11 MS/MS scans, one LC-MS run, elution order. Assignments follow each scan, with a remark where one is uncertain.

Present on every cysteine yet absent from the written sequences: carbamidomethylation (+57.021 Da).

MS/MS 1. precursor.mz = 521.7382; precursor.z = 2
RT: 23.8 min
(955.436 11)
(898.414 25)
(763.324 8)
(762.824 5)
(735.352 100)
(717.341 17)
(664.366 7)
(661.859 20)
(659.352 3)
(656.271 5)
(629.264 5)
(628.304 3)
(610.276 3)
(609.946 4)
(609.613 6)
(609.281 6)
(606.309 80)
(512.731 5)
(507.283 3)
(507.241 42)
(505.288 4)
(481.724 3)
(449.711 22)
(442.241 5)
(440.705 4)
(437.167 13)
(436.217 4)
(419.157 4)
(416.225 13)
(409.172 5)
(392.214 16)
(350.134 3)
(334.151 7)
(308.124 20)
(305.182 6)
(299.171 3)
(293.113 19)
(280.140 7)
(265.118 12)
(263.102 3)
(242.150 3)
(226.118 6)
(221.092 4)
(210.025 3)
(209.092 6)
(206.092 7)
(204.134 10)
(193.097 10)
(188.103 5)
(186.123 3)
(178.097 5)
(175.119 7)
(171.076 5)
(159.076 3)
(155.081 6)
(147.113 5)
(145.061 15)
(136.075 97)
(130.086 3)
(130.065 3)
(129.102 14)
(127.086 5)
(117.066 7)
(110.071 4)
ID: SGYEVDSTGK (0.99)
Monoisotopic mass: 1041.4615 Da
Precursor mass error: +0.4 ppm
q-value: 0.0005
Interpreted peaks: 147.113 [y1], 204.134 [y2], 305.182 [y3], 392.214 [y4], 507.241 [y5], 606.309 [y6], 735.352 [y7], 898.414 [y8], 449.711 [y8 2+], 955.436 [y9], 145.061 [b2], 308.124 [b3], 437.167 [b4], 129.102 [y1-H2O], 130.086 [y1-NH3], 186.123 [y2-H2O], 717.341 [y7-H2O], 440.705 [y8-H2O 2+], 419.157 [b4-H2O], 117.066 [a2], 409.172 [a4], 512.731 [precursor-H2O 2+], 159.076 [int. TG], 193.097 [int. GY-CO], 221.092 [int. GY], 265.118 [int. YE-CO], 293.113 [int. YE], 350.134 [int. GYE], 136.075 [immonium Y]

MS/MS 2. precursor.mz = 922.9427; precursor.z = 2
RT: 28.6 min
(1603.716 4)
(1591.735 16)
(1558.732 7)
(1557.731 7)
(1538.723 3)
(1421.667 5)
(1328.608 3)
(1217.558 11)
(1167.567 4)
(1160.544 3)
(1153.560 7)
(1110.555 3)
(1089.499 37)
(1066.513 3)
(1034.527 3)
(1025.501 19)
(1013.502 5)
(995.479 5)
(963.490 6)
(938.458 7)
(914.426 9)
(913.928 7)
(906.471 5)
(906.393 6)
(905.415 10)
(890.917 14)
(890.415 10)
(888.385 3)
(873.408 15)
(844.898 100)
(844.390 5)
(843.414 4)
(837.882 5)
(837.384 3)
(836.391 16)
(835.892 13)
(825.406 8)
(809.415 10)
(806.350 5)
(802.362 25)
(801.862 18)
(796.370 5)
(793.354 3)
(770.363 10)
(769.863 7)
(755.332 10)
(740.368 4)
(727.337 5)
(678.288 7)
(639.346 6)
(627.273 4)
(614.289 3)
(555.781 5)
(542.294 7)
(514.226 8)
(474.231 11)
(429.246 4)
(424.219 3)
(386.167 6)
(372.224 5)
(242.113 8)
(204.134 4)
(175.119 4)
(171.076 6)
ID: VGPP(+15.99)GPSGNAGP(+15.99)P(+15.99)GP(+15.99)P(+15.99)GPAGK (0.70)
Interpreted peaks: 204.134 [y2], 372.224 [y4], 429.246 [y5], 542.294 [y6], 825.406 [y9], 938.458 [y10], 995.479 [y11], 1066.513 [y12], 1421.667 [y16], 1591.735 [y18], 796.370 [y18 2+], 844.898 [y19 2+], 873.408 [y20 2+], 424.219 [b5], 835.892 [y19-H2O 2+], 836.391 [y19-NH3 2+], 913.928 [precursor-H2O 2+], 914.426 [precursor-NH3 2+], 171.076 [int. P(+15.99)G], 242.113 [int. GPS]

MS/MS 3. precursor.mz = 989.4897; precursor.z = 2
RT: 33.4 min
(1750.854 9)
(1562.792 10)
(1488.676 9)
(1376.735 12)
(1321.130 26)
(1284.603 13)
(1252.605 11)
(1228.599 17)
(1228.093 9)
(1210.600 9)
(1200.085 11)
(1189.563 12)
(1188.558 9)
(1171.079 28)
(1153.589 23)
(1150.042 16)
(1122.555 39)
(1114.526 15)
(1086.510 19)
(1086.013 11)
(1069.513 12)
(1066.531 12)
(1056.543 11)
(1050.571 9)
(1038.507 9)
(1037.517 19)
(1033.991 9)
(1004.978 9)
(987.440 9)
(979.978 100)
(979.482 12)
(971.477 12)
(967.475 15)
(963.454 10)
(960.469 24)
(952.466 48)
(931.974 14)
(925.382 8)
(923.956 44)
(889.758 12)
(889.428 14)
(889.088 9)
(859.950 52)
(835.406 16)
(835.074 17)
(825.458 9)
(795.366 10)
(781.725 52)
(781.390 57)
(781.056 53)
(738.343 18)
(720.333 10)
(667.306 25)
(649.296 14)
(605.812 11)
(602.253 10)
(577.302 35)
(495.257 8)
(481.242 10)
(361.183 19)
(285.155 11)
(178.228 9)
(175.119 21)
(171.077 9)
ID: SGDRGETGPAGPAGP(+15.99)VGPVGAR (0.20); or SGDRGETGPAGPAGPVGP(+15.99)VGAR (0.20)
Interpreted peaks for the first candidate: 175.119 [y1], 825.458 [y9], 1050.571 [y12], 1376.735 [y16], 1562.792 [y18], 859.950 [y19 2+], 602.253 [b6]

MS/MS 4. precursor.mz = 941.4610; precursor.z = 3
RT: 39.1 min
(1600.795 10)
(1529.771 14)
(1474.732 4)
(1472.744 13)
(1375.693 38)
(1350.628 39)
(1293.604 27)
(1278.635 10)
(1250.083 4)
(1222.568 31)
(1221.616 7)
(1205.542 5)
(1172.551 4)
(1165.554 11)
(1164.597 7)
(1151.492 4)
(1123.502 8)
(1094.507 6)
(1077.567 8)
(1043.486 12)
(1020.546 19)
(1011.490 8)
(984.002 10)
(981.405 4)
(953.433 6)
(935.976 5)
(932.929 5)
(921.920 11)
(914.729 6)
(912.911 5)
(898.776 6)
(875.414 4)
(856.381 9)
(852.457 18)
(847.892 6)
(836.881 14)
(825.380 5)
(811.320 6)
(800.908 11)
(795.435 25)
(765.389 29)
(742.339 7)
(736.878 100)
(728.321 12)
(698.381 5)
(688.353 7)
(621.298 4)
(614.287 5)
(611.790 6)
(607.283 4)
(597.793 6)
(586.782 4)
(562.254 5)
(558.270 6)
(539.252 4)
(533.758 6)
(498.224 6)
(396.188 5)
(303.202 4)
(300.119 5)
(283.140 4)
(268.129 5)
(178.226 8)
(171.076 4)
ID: GAP(+15.99)GEKGEGGPP(+15.99)GVAGPPGGSGPAGPP(+15.99)GPQGVK (0.60)
Interpreted peaks: 303.202 [y3], 698.381 [y7], 795.435 [y8], 852.457 [y9], 1020.546 [y11], 1077.567 [y12], 1164.597 [y13], 1221.616 [y14], 1278.635 [y15], 1375.693 [y16], 688.353 [y16 2+], 1472.744 [y17], 736.878 [y17 2+], 1529.771 [y18], 765.389 [y18 2+], 1600.795 [y19], 800.908 [y19 2+], 984.002 [y23 2+], 898.776 [y31 3+], 742.339 [b8], 856.381 [b10], 953.433 [b11], 1123.502 [b13], 562.254 [b13 2+], 1222.568 [b14], 611.790 [b14 2+], 1293.604 [b15], 1350.628 [b16], 1205.542 [b14-NH3], 171.076 [int. P(+15.99)G], 268.129 [int. GPP(+15.99)], 283.140 [int. GPQ], 300.119 [int. P(+15.99)GE], 396.188 [int. P(+15.99)GPQ]

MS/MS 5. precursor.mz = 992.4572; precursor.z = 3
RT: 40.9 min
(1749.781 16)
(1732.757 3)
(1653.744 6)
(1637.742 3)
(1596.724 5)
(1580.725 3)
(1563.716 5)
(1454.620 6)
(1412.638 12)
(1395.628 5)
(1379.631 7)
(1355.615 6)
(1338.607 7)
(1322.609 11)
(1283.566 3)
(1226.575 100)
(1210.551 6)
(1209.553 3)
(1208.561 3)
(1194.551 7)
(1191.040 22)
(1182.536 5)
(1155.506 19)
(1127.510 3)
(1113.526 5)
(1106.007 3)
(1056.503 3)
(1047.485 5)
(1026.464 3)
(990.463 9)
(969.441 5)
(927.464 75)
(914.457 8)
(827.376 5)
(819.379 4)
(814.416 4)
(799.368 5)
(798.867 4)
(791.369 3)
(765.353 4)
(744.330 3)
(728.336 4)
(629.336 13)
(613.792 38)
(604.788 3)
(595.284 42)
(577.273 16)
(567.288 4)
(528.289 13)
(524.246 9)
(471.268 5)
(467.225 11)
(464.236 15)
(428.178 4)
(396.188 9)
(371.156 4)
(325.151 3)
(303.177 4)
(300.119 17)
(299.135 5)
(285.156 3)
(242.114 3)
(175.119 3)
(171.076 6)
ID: GPP(+15.99)GAAGAP(+15.99)GPQGFQGP(+15.99)AGEP(+15.99)GEP(+15.99)GQTGPAGAR (0.50); or GP(+15.99)PGAAGAP(+15.99)GPQGFQGP(+15.99)AGEP(+15.99)GEP(+15.99)GQTGPAGAR (0.25)
Interpreted peaks for the first candidate: 175.119 [y1], 303.177 [y3], 471.268 [y5], 528.289 [y6], 629.336 [y7], 814.416 [y9], 927.464 [y10], 464.236 [y10 2+], 1056.503 [y11], 1113.526 [y12], 1226.575 [y13], 613.792 [y13 2+], 1355.615 [y14], 1412.638 [y15], 1596.724 [y17], 798.867 [y17 2+], 1653.744 [y18], 827.376 [y18 2+], 1106.007 [y23 2+], 1191.040 [y25 2+], 325.151 [b4], 396.188 [b5], 467.225 [b6], 524.246 [b7], 595.284 [b8], 765.353 [b10], 990.463 [b12], 1047.485 [b13], 1194.551 [b14], 1322.609 [b15], 1379.631 [b16], 1563.716 [b18], 1749.781 [b20], 1208.561 [y13-H2O], 1209.553 [y13-NH3], 604.788 [y13-H2O 2+], 1182.536 [y25-NH3 2+], 577.273 [b8-H2O], 1732.757 [b20-NH3], 567.288 [a8], 171.076 [int. P(+15.99)G], 242.114 [int. P(+15.99)GA], 299.135 [int. QGP(+15.99)], 300.119 [int. GEP(+15.99)], 371.156 [int. P(+15.99)AGE], 428.178 [int. EP(+15.99)GQ], 799.368 [y17 2+ isotope]

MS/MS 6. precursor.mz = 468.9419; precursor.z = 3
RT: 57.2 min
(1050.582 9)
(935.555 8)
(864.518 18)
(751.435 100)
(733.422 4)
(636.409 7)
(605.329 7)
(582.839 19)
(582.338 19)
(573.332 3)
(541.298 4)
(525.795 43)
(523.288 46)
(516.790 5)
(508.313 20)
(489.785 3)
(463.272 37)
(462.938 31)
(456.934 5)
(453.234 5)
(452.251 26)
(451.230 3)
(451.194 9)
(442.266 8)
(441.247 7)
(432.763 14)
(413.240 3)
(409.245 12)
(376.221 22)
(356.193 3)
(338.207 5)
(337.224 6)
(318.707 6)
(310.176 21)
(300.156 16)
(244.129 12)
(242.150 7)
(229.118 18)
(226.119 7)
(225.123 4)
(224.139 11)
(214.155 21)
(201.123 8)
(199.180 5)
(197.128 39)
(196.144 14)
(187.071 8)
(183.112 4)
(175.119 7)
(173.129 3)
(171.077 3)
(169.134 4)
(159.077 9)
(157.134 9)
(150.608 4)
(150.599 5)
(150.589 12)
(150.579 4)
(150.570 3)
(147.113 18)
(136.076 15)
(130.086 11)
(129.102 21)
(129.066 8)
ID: QIIDAIN(+0.98)KVVYK (0.99)
Monoisotopic mass: 1403.8024 Da
Precursor mass error: +1.0 ppm
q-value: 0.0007
Interpreted peaks: 147.113 [y1], 310.176 [y2], 409.245 [y3], 508.313 [y4], 636.409 [y5], 318.707 [y5 2+], 751.435 [y6], 376.221 [y6 2+], 864.518 [y7], 432.763 [y7 2+], 935.555 [y8], 1050.582 [y9], 525.795 [y9 2+], 582.338 [y10 2+], 242.150 [b2], 541.298 [b5], 129.102 [y1-H2O], 130.086 [y1-NH3], 516.790 [y9-H2O 2+], 573.332 [y10-H2O 2+], 224.139 [b2-H2O], 225.123 [b2-NH3], 337.224 [b3-H2O], 338.207 [b3-NH3], 452.251 [b4-H2O], 453.234 [b4-NH3], 523.288 [b5-H2O], 489.785 [b9-H2O 2+], 214.155 [a2], 462.938 [precursor-H2O 3+], 159.077 [int. DA-CO], 187.071 [int. DA], 201.123 [int. ID-CO], 229.118 [int. ID], 244.129 [int. N(+0.98)K], 300.156 [int. IDA], 413.240 [int. IIDA], 442.266 [int. N(+0.98)KVV], 136.076 [immonium Y], 463.272 [precursor-H2O 3+ isotope], 582.839 [y10 2+ isotope]

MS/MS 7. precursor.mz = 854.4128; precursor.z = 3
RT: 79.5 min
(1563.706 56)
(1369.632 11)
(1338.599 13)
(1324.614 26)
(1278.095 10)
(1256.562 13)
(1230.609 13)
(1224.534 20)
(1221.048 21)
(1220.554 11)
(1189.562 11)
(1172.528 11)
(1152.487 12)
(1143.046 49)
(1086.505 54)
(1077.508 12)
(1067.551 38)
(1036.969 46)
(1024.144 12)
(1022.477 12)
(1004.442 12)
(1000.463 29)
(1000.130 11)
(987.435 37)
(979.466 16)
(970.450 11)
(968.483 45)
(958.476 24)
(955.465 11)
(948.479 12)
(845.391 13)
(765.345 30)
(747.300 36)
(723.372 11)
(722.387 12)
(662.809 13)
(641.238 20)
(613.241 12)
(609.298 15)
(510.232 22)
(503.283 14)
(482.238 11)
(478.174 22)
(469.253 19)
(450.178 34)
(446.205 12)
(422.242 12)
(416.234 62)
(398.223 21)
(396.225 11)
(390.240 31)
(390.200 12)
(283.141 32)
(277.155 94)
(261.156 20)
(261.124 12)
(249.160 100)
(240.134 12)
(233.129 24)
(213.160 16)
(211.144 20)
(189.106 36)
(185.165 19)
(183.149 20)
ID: YLIVVTDGHPLEGYKEPCGGLED (0.90)
Monoisotopic mass: 2560.2156 Da
Precursor mass error: +0.4 ppm
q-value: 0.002
Interpreted peaks: 747.300 [y7], 1004.442 [y9], 1224.534 [y11], 1563.706 [y14], 987.435 [y18 2+], 1036.969 [y19 2+], 1086.505 [y20 2+], 1143.046 [y21 2+], 277.155 [b2], 390.240 [b3], 1077.508 [y20-H2O 2+], 249.160 [a2]

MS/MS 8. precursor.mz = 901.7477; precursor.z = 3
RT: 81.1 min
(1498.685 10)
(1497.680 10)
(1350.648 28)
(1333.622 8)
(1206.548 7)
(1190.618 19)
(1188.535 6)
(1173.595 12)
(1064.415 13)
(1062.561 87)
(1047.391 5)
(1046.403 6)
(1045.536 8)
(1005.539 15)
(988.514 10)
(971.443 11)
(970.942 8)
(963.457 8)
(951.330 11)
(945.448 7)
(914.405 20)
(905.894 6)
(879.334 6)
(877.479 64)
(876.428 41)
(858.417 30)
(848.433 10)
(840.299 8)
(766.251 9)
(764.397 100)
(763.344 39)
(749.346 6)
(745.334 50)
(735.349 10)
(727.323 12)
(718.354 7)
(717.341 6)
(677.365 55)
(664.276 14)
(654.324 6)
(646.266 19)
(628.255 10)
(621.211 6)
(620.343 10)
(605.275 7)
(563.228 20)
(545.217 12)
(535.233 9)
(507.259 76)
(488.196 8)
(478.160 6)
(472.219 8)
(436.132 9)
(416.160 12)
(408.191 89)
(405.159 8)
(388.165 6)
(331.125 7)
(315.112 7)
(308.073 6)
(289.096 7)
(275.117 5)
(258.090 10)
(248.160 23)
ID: TGPCFTVISN(+0.98)QM(+15.99)CQGQLSGIVCTK (0.55); or TGPCFTVISNQ(+0.98)M(+15.99)CQGQLSGIVCTK (0.40)
Interpreted peaks for the first candidate: 248.160 [y2], 408.191 [y3], 507.259 [y4], 620.343 [y5], 677.365 [y6], 764.397 [y7], 877.479 [y8], 1005.539 [y9], 1062.561 [y10], 1190.618 [y11], 1350.648 [y12], 1497.680 [y13], 749.346 [y13 2+], 914.405 [y16 2+], 970.942 [y17 2+], 416.160 [b4], 563.228 [b5], 664.276 [b6], 763.344 [b7], 876.428 [b8], 963.457 [b9], 1206.548 [b11], 988.514 [y9-NH3], 1045.536 [y10-NH3], 1173.595 [y11-NH3], 1333.622 [y12-NH3], 905.894 [y16-NH3 2+], 545.217 [b5-H2O], 646.266 [b6-H2O], 745.334 [b7-H2O], 858.417 [b8-H2O], 945.448 [b9-H2O], 1188.535 [b11-H2O], 388.165 [a4], 535.233 [a5], 735.349 [a7], 848.433 [a8], 258.090 [int. PC], 289.096 [int. CQ], 308.073 [int. M(+15.99)C], 315.112 [int. GPC], 331.125 [int. SN(+0.98)Q], 405.159 [int. PCF], 436.132 [int. QM(+15.99)C], 478.160 [int. SN(+0.98)QM(+15.99)], 605.275 [int. PCFTV], 718.354 [int. PCFTVI], 971.443 [y17 2+ isotope], 1498.685 [y13 isotope]

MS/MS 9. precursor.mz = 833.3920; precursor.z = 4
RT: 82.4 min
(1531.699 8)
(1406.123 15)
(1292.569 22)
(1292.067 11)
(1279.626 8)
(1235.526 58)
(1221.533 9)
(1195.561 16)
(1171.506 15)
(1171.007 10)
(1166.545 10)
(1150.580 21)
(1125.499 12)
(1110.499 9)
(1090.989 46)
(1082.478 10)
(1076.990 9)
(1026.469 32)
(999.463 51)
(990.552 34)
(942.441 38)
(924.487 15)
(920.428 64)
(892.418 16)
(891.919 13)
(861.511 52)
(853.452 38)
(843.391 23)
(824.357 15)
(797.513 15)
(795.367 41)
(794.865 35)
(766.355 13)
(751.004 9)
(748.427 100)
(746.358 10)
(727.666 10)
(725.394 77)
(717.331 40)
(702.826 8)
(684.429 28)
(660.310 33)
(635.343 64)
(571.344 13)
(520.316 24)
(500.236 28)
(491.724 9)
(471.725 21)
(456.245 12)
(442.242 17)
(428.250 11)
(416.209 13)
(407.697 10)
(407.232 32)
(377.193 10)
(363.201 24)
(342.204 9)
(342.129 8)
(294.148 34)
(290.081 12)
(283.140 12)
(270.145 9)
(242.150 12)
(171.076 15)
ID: GYRGPEGPQGPP(+15.99)GHQGPPGPDECEILDIIM(+15.99)K (0.65)
Interpreted peaks: 294.148 [y2], 407.232 [y3], 520.316 [y4], 635.343 [y5], 748.427 [y6], 861.511 [y7], 990.552 [y8], 1150.580 [y9], 1279.626 [y10], 746.358 [y12 2+], 1166.545 [y21 2+], 377.193 [b3], 660.310 [b6], 717.331 [b7], 407.697 [b8 2+], 942.441 [b9], 471.725 [b9 2+], 999.463 [b10], 500.236 [b10 2+], 1531.699 [b15], 766.355 [b15 2+], 794.865 [b16 2+], 843.391 [b17 2+], 891.919 [b18 2+], 920.428 [b19 2+], 1026.469 [b21 2+], 1090.989 [b22 2+], 727.666 [b22 3+], 1171.007 [b23 2+], 1235.526 [b24 2+], 1292.067 [b25 2+], 1406.123 [b27 2+], 571.344 [y5-CH4SO], 684.429 [y6-CH4SO], 797.513 [y7-CH4SO], 491.724 [b10-NH3 2+], 1082.478 [b22-NH3 2+], 171.076 [int. P(+15.99)G], 283.140 [int. GPQ], 290.081 [int. EC], 342.129 [int. PDE], 342.204 [int. ILD], 795.367 [b16 2+ isotope], 892.418 [b18 2+ isotope], 1171.506 [b23 2+ isotope], 1292.569 [b25 2+ isotope]

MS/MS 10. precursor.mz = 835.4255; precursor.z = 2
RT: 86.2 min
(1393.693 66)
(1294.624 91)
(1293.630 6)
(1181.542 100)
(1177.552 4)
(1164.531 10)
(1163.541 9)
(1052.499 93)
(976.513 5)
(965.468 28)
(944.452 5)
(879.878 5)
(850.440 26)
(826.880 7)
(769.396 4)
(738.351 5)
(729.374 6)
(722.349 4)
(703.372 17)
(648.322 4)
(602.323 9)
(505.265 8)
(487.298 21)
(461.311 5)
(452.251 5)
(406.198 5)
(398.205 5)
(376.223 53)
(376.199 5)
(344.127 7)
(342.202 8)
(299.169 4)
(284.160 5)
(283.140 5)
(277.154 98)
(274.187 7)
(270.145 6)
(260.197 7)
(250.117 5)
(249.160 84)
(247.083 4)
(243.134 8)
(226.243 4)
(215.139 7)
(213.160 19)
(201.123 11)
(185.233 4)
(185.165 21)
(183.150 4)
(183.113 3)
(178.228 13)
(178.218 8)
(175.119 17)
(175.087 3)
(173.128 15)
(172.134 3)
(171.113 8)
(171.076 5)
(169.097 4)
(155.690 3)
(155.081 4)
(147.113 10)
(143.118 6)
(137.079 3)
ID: YIVLESDFTN(+0.98)NVVR (0.98)
Monoisotopic mass: 1668.8359 Da
Precursor mass error: +0.3 ppm
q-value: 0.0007
Interpreted peaks: 175.119 [y1], 274.187 [y2], 487.298 [y4], 602.323 [y5], 703.372 [y6], 850.440 [y7], 965.468 [y8], 1052.499 [y9], 1181.542 [y10], 1294.624 [y11], 1393.693 [y12], 277.154 [b2], 376.223 [b3], 1163.541 [y10-H2O], 249.160 [a2], 185.165 [int. IV-CO], 213.160 [int. IV], 215.139 [int. LE-CO], 243.134 [int. LE], 342.202 [int. VLE]

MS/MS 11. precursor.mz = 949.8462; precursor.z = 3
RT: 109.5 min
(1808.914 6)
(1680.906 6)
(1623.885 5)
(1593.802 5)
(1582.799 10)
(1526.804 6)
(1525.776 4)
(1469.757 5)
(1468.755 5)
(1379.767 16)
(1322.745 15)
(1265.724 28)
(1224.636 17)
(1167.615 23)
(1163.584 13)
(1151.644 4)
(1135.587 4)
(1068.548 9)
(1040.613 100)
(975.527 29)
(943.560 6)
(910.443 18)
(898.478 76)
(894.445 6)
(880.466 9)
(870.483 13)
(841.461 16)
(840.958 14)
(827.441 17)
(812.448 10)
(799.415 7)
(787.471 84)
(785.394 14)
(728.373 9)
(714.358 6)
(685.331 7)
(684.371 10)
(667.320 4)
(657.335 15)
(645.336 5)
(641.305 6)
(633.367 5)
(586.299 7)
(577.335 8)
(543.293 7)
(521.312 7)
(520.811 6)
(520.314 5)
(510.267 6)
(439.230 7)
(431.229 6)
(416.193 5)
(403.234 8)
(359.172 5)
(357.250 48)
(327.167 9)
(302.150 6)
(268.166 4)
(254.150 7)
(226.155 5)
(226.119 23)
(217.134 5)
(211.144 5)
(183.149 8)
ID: APGVGGAFAGIP(+15.99)GVGPFGGPQPGVPLGYPIK (0.70)
Interpreted peaks: 357.250 [y3], 520.314 [y4], 577.335 [y5], 787.471 [y7], 943.560 [y9], 1040.613 [y10], 520.811 [y10 2+], 1265.724 [y12], 633.367 [y12 2+], 1322.745 [y13], 1379.767 [y14], 1623.885 [y16], 812.448 [y16 2+], 1680.906 [y17], 840.958 [y17 2+], 975.527 [y20 2+], 226.119 [b3], 439.230 [b6], 510.267 [b7], 657.335 [b8], 728.373 [b9], 785.394 [b10], 898.478 [b11], 1068.548 [b13], 1167.615 [b14], 1224.636 [b15], 1468.755 [b17], 1525.776 [b18], 1582.799 [b19], 1151.644 [y11-NH3], 880.466 [b11-H2O], 870.483 [a11], 183.149 [int. PL-CO], 211.144 [int. PL], 254.150 [int. PGV], 268.166 [int. PLG], 302.150 [int. GPF], 327.167 [int. P(+15.99)GVG], 359.172 [int. GPFG], 431.229 [int. PLGY], 521.312 [y10 2+ isotope], 841.461 [y17 2+ isotope], 1469.757 [b17 isotope]

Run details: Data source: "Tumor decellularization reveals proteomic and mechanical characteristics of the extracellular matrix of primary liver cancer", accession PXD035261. Sample species: Homo sapiens. Digestion enzyme: trypsin. The instrument in this experiment was Orbitrap Fusion Lumos; ions were fragmented by HCD.